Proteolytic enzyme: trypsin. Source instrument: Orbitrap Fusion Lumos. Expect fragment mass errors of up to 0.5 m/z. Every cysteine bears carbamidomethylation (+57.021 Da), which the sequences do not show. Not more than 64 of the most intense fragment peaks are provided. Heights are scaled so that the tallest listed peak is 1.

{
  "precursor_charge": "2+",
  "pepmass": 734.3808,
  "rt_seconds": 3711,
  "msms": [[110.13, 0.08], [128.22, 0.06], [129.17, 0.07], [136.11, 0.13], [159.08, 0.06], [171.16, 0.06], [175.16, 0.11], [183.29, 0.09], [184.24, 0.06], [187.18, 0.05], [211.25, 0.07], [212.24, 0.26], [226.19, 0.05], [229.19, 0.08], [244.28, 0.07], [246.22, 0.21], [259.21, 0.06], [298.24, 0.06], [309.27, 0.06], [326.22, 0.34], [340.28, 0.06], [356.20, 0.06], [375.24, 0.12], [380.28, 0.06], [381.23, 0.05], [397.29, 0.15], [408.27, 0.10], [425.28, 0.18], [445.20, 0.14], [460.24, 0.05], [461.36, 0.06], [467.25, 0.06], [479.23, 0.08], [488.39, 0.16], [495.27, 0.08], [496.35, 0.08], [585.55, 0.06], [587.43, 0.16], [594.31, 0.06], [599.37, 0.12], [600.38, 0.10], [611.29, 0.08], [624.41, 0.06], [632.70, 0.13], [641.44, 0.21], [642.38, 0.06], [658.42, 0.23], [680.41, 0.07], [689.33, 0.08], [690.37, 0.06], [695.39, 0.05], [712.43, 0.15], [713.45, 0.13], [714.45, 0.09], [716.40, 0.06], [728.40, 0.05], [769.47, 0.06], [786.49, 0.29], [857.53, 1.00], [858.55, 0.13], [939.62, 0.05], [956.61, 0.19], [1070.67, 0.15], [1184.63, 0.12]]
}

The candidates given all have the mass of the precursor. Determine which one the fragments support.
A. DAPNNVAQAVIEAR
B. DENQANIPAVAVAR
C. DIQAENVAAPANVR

DAPNNVAQAVIEAR (A).

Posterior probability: 99%
Annotated peaks: 159.08 = a2, 175.16 = y1, 187.18 = b2, 229.19 = y2-NH3, 246.22 = y2, 375.24 = y3, 380.28 = b4-H2O, 488.39 = y4, 495.27 = b5-NH3, 587.43 = y5, 594.31 = b6-NH3, 611.29 = b6, 641.44 = y6-NH3 or y12(2+), 658.42 = y6, 769.47 = y7-NH3, 786.49 = y7, 857.53 = y8, 858.55 = y8 13C, 939.62 = y9-NH3, 956.61 = y9, 1070.67 = y10, 1184.63 = y11